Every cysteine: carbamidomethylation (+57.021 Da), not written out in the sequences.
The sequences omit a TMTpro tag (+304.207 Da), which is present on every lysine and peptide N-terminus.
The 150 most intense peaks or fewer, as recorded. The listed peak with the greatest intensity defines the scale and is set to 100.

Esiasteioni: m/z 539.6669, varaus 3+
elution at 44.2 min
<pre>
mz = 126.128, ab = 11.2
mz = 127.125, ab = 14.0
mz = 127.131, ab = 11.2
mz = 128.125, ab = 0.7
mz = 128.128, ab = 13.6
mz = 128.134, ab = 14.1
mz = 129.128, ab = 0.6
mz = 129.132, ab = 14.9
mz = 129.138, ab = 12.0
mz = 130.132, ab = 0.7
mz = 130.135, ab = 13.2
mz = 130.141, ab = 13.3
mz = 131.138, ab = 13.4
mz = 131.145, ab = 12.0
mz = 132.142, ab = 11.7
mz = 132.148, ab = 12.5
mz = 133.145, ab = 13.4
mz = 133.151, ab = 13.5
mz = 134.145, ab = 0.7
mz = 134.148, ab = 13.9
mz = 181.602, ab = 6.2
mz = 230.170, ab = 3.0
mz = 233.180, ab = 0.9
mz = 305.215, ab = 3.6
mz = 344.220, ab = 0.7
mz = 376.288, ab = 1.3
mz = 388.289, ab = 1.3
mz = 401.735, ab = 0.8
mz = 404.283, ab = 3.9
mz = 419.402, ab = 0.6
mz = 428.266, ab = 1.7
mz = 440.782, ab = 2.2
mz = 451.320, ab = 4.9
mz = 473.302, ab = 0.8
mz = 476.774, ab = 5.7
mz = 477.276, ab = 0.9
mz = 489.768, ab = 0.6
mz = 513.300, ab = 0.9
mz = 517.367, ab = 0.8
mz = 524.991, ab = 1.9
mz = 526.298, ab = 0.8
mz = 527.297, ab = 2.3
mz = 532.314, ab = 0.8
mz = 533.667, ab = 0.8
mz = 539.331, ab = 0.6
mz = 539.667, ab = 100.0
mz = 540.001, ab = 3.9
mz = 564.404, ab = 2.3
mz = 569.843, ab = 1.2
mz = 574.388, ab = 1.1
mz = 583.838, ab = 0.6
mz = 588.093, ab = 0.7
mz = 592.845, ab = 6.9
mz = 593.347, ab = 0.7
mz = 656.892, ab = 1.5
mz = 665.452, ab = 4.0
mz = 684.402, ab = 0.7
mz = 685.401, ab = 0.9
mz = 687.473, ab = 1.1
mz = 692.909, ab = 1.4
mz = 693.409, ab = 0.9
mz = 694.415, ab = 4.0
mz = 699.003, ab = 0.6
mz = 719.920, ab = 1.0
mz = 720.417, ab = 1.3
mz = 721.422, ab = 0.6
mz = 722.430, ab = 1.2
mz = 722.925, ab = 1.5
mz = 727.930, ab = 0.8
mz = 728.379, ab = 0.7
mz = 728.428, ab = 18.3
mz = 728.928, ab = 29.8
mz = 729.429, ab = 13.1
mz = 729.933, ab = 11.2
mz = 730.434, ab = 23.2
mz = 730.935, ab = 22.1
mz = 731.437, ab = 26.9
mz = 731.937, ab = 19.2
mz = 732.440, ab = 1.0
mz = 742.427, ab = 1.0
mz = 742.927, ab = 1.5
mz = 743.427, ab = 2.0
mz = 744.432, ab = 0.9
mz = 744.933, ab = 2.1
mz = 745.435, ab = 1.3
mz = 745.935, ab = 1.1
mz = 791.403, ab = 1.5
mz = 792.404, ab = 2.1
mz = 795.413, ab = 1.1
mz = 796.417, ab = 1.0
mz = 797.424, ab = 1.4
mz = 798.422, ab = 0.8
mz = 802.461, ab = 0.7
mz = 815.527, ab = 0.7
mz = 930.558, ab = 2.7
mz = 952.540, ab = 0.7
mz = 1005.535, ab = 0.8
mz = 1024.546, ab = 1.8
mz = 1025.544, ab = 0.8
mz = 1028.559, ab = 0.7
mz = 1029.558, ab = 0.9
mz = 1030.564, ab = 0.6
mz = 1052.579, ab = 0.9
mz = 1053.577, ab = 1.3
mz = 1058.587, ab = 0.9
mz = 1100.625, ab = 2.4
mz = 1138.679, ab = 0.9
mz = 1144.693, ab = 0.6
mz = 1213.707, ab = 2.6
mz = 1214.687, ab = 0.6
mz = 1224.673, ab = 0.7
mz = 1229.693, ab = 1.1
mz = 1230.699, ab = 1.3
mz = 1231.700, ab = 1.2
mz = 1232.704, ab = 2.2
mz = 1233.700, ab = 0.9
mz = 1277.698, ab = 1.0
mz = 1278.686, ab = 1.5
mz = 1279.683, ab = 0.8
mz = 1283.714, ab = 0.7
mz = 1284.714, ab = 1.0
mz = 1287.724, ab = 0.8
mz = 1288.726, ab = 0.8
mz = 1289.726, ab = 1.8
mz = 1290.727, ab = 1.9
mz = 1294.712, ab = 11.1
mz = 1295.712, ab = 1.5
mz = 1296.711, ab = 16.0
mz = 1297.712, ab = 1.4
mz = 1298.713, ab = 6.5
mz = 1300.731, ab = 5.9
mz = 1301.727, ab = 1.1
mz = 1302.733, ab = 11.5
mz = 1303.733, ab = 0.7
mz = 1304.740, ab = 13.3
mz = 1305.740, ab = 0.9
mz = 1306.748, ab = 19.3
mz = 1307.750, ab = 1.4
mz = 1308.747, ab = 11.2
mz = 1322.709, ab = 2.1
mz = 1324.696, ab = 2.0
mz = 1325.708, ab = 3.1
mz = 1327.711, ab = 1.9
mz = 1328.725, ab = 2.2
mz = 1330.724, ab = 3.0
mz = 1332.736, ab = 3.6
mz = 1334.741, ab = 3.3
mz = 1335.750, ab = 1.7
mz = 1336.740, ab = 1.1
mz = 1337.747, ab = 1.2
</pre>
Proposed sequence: VLGLQDTIK + a sodium ion in place of a proton (+21.982 Da) (site open)
Match confidence: low, 40%
Not ruled out: nothing close
Fragment assignments: 539.667 [precursor 3+] | 129.132 [reporter ion] | 128.134 [reporter ion] | 127.125 [reporter ion] | 134.148 [reporter ion] | 128.128 [reporter ion] | 133.151 [reporter ion] | 131.138 [reporter ion] | 133.145 [reporter ion] | 130.141 [reporter ion] | 130.135 [reporter ion] | 132.148 [reporter ion] | 131.145 [reporter ion] | 129.138 [reporter ion] | 132.142 [reporter ion] | 126.128 [reporter ion] | 127.131 [reporter ion] | 451.320 [y1] | 665.452 [y3] | 404.283 [b1] | 540.001 [precursor 3+ M+1] | 305.215 [intact tag] | 1213.707 [y8] | 1100.625 [y7] | 564.404 [y2] | 376.288 [a1] | 574.388 [b3] | 687.473 [b4] | 513.300 [y6-H2O 2+] | 401.735 [y4 2+] | 533.667 [precursor-H2O 3+] | 517.367 [b2] | 130.132 [reporter ion] | 134.145 [reporter ion] | 802.461 [y4] | 952.540 [b6] | 128.125 [reporter ion] | 815.527 [b5] | 129.128 [reporter ion]

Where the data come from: The analysed material came from Mus musculus. Sample details: multiplex: pooled TMTpro-16plex channels of mixed experimental conditions. For digestion, trypsin was used. Fragmentation by HCD; spectra measured on Orbitrap Eclipse.